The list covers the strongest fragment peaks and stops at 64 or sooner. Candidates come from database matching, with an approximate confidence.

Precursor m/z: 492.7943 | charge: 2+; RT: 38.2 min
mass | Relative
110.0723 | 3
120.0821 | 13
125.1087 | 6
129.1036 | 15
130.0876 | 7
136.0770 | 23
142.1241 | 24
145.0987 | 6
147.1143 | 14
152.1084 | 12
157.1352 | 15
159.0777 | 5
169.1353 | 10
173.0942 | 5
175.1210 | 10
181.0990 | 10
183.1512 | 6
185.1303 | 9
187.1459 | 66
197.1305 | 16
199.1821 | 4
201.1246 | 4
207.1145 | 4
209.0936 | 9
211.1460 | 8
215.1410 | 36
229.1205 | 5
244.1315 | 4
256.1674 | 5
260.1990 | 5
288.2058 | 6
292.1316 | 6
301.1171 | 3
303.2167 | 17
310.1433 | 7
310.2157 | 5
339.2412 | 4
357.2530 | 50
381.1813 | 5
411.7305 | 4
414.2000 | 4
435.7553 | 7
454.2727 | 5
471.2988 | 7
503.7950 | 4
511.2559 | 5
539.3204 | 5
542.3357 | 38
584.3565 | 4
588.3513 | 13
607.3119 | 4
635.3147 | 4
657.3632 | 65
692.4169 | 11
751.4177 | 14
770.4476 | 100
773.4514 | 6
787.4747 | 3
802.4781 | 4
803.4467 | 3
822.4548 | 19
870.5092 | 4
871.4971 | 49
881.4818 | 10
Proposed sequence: LTLDANPLK 0.99
Molecular formula: C44H77N11O14 | Calculated mass: 983.5651 Da | Mass error: +9.0 ppm | Bond coverage: 8 of 8 | Protein: Transforming growth factor beta activator LRRC33 (NRROS, Q86YC3) | Precursor neutral mass: 983.574 Da | Residues whose order the peaks leave open: none
Interpreted peaks:
770.4476 → y7
187.1459 → a2
657.3632 → y6
357.2530 → y3
871.4971 → y8
542.3357 → y5
215.1410 → b2
197.1305 → b2-H2O
129.1036 → y1-H2O
147.1143 → y1
211.1460 → int. PL
471.2988 → y4
130.0876 → y1-NH3
183.1512 → int. PL-CO
454.2727 → y4-NH3
229.1205 → int. LD
260.1990 → y2
310.2157 → b3-H2O
201.1246 → int. LD-CO
414.2000 → int. LDAN
339.2412 → y3-H2O
301.1171 → int. DAN

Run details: Sample species: Homo sapiens. Note that fragmentation was by HCD.